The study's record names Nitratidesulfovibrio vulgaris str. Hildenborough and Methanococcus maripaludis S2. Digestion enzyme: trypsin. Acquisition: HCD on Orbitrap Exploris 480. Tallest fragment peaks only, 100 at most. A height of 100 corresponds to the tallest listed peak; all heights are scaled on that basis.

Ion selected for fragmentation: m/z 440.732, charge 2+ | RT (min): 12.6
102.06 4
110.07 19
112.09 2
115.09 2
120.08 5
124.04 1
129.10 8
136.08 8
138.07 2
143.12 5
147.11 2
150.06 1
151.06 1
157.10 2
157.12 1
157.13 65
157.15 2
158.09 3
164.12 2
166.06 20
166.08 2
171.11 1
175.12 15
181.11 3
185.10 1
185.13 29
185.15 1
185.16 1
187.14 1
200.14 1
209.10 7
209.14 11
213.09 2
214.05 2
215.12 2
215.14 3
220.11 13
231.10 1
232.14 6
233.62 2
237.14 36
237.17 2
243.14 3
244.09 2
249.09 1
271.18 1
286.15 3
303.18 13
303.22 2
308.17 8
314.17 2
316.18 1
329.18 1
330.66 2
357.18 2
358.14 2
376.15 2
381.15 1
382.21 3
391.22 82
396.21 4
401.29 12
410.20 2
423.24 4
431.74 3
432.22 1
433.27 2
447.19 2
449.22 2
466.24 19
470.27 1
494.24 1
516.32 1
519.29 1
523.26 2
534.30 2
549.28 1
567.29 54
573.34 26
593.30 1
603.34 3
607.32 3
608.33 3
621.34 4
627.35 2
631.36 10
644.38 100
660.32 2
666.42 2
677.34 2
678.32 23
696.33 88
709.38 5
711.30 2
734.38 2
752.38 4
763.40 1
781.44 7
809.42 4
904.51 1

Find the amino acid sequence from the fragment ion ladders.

The precursor at m/z 440.732 with charge 2+ has a neutral mass of 879.449 Da.

y series read C-terminus first; origin at water plus a proton (19.018):
y1 175.12: +156.10 = R
y2 232.14: +57.02 = G
y3 303.18: +71.04 = A
y4 466.24: +163.06 = Y
y5 567.29: +101.05 = T
y6 696.33: +129.04 = E
y7 809.42: +113.09 = L/I
Subtracting the last y ion from MH+: 71.04 = A

Here is the b series, read from the N-terminus and starting from a proton (1.007):
b2 185.13: +184.12 = a gap, perhaps A + L/I
b3 314.17: +129.04 = E

The peptide comes out as ALETYAGR, calculated mass 879.445 Da. Caveat: nothing in these steps tells L from I.

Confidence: secure, 99%
Assigned peaks: 102.06 [imm. E]; 112.09 [imm. R-17]; 136.08 [imm. Y]; 157.13 [a2]; 158.09 [y1-17]; 175.12 [y1]; 185.13 [b2]; 213.09 [internal-ET-18]; 215.12 [y2-17]; 215.14 [internal-LE-28]; 231.10 [internal-ET]; 232.14 [y2]; 233.62 [y4^2]; 243.14 [internal-LE]; 286.15 [y3-17]; 303.18 [y3]; 314.17 [b3]; 396.21 [y7-18^2]; 449.22 [y4-17]; 466.24 [y4]; 549.28 [y5-18]; 567.29 [y5]; 678.32 [y6-18]; 696.33 [y6]; 809.42 [y7]
Probably co-isolated: VHAGDLIR/2 at m/z 440.76, with 237.14 [b2]; 308.17 [b3]; 401.29 [y3]; 516.32 [y4]; 573.34 [y5]; 644.38 [y6]; 781.44 [y7]